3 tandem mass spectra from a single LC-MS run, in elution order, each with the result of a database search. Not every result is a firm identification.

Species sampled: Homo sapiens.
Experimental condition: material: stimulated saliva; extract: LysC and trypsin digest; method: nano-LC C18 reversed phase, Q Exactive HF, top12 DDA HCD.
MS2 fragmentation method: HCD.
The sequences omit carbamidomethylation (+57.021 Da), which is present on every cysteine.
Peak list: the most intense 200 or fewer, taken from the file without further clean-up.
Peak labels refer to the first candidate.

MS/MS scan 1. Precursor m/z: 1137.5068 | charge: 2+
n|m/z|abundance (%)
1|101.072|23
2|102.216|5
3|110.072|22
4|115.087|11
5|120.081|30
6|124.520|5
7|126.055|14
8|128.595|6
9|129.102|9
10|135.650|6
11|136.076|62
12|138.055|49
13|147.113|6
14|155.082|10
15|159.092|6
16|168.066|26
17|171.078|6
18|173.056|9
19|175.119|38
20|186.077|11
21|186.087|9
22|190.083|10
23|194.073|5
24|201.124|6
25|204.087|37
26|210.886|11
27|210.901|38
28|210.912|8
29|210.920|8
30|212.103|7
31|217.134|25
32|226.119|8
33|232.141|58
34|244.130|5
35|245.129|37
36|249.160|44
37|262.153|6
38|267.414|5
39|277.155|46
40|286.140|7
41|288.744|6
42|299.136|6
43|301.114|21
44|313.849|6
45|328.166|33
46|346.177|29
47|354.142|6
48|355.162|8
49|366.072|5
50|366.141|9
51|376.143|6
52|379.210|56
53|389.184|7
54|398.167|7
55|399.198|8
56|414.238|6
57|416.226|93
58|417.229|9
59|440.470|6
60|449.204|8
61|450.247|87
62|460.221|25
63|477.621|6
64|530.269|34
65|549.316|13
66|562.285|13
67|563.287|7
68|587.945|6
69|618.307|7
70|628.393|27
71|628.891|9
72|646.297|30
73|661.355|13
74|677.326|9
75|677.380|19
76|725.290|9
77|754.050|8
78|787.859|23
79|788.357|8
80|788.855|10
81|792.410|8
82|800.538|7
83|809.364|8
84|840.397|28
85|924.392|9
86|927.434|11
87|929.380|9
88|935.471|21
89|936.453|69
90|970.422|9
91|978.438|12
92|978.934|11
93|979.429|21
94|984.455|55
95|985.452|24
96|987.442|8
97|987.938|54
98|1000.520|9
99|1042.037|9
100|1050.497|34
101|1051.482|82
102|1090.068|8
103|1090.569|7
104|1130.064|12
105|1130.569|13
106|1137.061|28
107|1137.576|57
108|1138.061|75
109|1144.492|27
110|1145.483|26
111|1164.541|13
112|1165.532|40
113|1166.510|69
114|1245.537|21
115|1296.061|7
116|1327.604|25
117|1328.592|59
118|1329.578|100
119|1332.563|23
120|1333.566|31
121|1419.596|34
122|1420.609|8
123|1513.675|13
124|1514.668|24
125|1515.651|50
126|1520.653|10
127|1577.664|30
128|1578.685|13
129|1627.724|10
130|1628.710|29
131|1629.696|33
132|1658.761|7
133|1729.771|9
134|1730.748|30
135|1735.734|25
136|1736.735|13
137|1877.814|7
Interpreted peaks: 175.119 y1; 232.141 y2; 379.210 y3; 450.247 y4; 549.316 y5; 677.380 y6; 792.410 y7; 936.453 y9; 1050.497 y10; 1165.532 y11; 1328.592 y12; 1514.668 y13; 1628.710 y14; 1729.771 y15; 987.442 y17^2; 1051.482 y18^2; 173.056 b2; 301.114 b3; 398.167 b4; 978.438 y17-H2O^2; 929.380 b8-NH3; 328.166 int. PFT-H2O; 346.177 int. PFT; 460.221 int. PFTN; 646.297 int. PFTNW; 809.364 int. PFTNWY; 101.072 immonium Q; 120.081 immonium F; 136.076 immonium Y; 159.092 immonium W; 978.934 y17-H2O^2 M+1; 979.429 y17-H2O^2 M+2
Call: DGQPFTNWYDNGSN[+0.9840]QVAFGR (confidence 55%) / DGQPFTNWYDN[+0.9840]GSNQVAFGR (confidence 30%)
The site of the modification is ambiguous.

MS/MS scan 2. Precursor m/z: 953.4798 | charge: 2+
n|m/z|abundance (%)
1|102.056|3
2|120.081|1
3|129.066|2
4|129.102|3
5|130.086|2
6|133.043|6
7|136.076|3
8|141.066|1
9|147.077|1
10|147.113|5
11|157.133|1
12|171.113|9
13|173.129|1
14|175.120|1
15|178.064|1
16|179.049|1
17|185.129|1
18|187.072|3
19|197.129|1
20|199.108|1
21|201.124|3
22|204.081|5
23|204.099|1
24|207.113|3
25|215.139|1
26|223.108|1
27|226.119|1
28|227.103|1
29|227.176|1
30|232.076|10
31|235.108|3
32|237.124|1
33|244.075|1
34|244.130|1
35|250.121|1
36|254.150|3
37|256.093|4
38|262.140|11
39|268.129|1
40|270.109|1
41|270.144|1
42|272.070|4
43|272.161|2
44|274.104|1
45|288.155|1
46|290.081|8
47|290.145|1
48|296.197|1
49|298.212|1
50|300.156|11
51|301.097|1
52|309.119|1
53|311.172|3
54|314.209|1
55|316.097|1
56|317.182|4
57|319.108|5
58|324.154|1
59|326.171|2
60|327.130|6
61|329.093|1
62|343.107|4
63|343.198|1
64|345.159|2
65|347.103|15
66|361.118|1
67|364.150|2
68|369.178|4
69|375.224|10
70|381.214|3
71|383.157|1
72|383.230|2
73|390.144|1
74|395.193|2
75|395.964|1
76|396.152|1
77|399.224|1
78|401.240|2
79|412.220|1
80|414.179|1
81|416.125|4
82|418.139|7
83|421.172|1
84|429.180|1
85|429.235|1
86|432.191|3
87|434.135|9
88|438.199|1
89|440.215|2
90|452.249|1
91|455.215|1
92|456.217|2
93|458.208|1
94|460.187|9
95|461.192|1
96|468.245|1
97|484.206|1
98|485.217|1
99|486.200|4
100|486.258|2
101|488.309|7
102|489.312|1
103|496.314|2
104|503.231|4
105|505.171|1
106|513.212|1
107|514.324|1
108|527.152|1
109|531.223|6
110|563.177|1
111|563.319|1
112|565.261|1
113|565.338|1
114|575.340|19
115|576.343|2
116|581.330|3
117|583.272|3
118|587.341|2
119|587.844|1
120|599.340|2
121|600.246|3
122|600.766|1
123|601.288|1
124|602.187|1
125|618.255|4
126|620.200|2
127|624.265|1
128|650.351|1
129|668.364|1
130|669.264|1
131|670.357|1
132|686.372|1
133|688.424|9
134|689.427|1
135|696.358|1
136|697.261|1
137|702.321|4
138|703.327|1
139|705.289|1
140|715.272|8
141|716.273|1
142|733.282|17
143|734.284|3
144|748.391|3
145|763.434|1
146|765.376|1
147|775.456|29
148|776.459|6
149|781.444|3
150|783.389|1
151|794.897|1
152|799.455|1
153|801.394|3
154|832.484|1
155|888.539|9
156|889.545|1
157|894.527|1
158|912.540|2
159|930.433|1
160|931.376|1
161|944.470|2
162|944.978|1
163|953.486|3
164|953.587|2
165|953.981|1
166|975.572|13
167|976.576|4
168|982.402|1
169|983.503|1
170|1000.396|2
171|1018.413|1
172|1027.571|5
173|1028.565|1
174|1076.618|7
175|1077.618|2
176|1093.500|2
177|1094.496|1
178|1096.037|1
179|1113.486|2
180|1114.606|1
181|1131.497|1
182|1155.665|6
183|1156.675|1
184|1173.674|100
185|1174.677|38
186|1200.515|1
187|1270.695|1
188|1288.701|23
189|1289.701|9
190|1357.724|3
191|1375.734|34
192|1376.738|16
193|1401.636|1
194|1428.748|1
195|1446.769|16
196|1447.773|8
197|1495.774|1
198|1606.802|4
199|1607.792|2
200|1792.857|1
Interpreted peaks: 147.113 y1; 262.140 y2; 375.224 y3; 488.309 y4; 575.340 y5; 688.424 y6; 775.456 y7; 888.539 y8; 975.572 y9; 1076.618 y10; 1173.674 y11; 587.341 y11^2; 1288.701 y12; 1375.734 y13; 1446.769 y14; 1606.802 y15; 1792.857 y17; 171.113 b2; 300.156 b3; 460.187 b4; 531.223 b5; 618.255 b6; 733.282 b7; 931.376 b9; 1018.413 b10; 1131.497 b11; 129.102 y1-H2O; 130.086 y1-NH3; 244.130 y2-H2O; 1155.665 y11-H2O; 1270.695 y12-H2O; 1357.724 y13-H2O; 1428.748 y14-H2O; 794.897 y15-H2O^2; 513.212 b5-H2O; 600.246 b6-H2O; 715.272 b7-H2O; 1000.396 b10-H2O; 1113.486 b11-H2O; 1200.515 b12-H2O; 272.161 a3; 432.191 a4; 503.231 a5; 705.289 a7; 944.470 prec-H2O^2; 173.129 int. SI-CO; 187.072 int. GE; 199.108 int. PT; 201.124 int. SI; 204.081 int. CA-CO; 227.176 int. LL; 232.076 int. CA; 256.093 int. ASD-H2O; 270.144 int. SIS-H2O; 272.070 int. EC-H2O; 274.104 int. ASD; 288.155 int. SIS; 290.081 int. EC; 296.197 int. ISL-H2O; 301.097 int. CAS-H2O; 314.209 int. ISL; 319.108 int. CAS; 329.093 int. GEC-H2O; 343.107 int. ECA-H2O; 347.103 int. GEC; 361.118 int. ECA; 399.224 int. PTSI; 401.240 int. SISL; 418.139 int. GECA; 429.235 int. SLLD; 434.135 int. CASD; 486.258 int. PTSIS; 599.340 int. PTSISL; 102.056 immonium E; 133.043 immonium C(cam); 461.192 b4 M+1; 489.312 y4 M+1; 576.343 y5 M+1; 587.844 y11^2 M+1; 689.427 y6 M+1; 716.273 b7-H2O M+1; 734.284 b7 M+1; 776.459 y7 M+1; 889.545 y8 M+1; 944.978 prec-H2O^2 M+1; 976.576 y9 M+1; 1077.618 y10 M+1; 1156.675 y11-H2O M+1; 1174.677 y11 M+1; 1289.701 y12 M+1; 1376.738 y13 M+1; 1447.773 y14 M+1; 1607.792 y15 M+1
Call: LGECASDPTSISLSLLDK (confidence 99%)
Formula: C80H136N20O31S
Precursor mass error: +2.6 ppm
Intensity explained: 79%
From protein: BPI fold-containing family A member 2 (BPIFA2, Q96DR5)
Residues: 171-188
Residues the ladder does not order: none

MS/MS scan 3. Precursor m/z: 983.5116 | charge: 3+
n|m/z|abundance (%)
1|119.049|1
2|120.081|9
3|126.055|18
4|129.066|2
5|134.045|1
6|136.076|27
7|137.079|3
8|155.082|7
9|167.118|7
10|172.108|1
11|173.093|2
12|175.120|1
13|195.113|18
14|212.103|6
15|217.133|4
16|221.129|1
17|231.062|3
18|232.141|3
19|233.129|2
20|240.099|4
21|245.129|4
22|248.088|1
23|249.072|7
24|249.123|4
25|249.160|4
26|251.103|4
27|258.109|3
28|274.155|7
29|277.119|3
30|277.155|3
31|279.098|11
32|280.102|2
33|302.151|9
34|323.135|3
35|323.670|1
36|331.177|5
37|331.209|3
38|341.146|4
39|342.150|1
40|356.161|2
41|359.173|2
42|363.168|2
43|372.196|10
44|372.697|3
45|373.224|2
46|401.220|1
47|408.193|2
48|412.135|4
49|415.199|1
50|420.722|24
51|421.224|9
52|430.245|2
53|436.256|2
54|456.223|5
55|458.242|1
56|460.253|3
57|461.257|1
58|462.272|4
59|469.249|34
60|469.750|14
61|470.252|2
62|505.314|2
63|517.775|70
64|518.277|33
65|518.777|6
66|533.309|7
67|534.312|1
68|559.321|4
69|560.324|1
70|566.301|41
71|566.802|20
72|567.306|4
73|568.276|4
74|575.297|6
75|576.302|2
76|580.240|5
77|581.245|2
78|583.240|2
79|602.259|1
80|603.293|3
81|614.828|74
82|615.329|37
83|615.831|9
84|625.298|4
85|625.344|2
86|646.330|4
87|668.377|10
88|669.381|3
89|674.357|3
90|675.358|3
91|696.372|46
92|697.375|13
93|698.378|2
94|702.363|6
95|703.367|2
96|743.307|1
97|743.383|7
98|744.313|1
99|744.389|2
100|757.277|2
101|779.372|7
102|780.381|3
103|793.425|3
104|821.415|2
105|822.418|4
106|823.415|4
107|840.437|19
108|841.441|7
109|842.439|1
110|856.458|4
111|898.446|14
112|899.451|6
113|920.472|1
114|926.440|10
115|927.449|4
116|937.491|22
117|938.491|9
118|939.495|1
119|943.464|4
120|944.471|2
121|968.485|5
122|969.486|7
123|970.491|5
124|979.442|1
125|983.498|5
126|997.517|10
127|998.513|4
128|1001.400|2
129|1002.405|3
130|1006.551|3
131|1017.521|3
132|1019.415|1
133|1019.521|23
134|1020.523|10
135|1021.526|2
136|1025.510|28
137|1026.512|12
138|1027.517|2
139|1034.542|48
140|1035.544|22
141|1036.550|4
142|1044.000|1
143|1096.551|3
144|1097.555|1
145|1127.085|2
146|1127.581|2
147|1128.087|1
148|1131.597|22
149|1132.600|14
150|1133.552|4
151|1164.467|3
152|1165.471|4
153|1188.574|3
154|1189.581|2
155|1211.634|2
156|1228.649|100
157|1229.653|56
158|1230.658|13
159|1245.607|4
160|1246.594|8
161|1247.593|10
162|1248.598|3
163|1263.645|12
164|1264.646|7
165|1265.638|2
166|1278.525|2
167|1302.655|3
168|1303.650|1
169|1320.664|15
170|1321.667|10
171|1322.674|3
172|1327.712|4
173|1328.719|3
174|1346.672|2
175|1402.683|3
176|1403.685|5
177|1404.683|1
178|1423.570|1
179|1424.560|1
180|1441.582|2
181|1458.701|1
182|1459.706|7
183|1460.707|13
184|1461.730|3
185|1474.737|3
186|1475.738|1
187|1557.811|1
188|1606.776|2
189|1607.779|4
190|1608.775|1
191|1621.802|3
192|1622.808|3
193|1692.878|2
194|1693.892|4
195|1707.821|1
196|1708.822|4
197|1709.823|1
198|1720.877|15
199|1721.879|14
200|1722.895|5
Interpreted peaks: 175.120 y1; 232.141 y2; 646.330 y6; 323.670 y6^2; 743.383 y7; 372.196 y7^2; 840.437 y8; 420.722 y8^2; 937.491 y9; 469.249 y9^2; 1034.542 y10; 517.775 y10^2; 1131.597 y11; 566.301 y11^2; 1228.649 y12; 614.828 y12^2; 1327.712 y13; 1127.085 y22^2; 415.199 b4; 696.372 b7; 793.425 b8; 1019.521 b10; 1263.645 b12; 1320.664 b13; 1474.737 b15; 1621.802 b16; 1720.877 b17; 823.415 y8-NH3; 920.472 y9-NH3; 1017.521 y10-NH3; 1302.655 b13-H2O; 233.129 a2; 668.377 a7; 1692.878 a17; 155.082 int. PG; 167.118 int. PP-CO; 195.113 int. PP; 212.103 int. GPG; 217.133 int. PF-CO; 245.129 int. PF; 302.151 int. PFG; 359.173 int. FGPG; 401.220 int. PGFV; 436.256 int. PGPLA; 456.223 int. PFGPG; 462.272 int. PPGPL; 533.309 int. PPGPLA; 568.276 int. PPQ[+0.9840]PF; 603.293 int. PFGPGF; 625.298 int. PPQ[+0.9840]PFG; 120.081 immonium F; 136.076 immonium Y; 137.079 immonium Y M+1; 372.697 y7^2 M+1; 421.224 y8^2 M+1; 469.750 y9^2 M+1; 470.252 y9^2 M+2; 518.277 y10^2 M+1; 518.777 y10^2 M+2; 534.312 int. PPGPLA M+1; 566.802 y11^2 M+1; 567.306 y11^2 M+2; 615.329 y12^2 M+1; 615.831 y12^2 M+2; 669.381 a7 M+1; 697.375 b7 M+1; 698.378 b7 M+2; 744.389 y7 M+1; 841.441 y8 M+1; 842.439 y8 M+2; 938.491 y9 M+1; 939.495 y9 M+2; 1020.523 b10 M+1; 1021.526 b10 M+2; 1035.544 y10 M+1; 1036.550 y10 M+2; 1127.581 y22^2 M+1; 1128.087 y22^2 M+2; 1132.600 y11 M+1; 1229.653 y12 M+1; 1230.658 y12 M+2; 1264.646 b12 M+1; 1303.650 b13-H2O M+1; 1321.667 b13 M+1; 1322.674 b13 M+2; 1328.719 y13 M+1; 1475.738 b15 M+1; 1622.808 b16 M+1; 1693.892 a17 M+1; 1721.879 b17 M+1; 1722.895 b17 M+2
Call: YPPGPLAPPQ[+0.9840]PFGPGFVPPPPPPPYGPGR (confidence 99%)
Formula: C146H202N32O34
Precursor mass error: +2.3 ppm
Intensity explained: 73%
From protein: Submaxillary gland androgen-regulated protein 3B (SMR3B, P02814)
Residues: 30-58
Residues the ladder does not order: Y1-G4, P5-A7, P9-Q10, P11-F12, P14-G15, P24-P27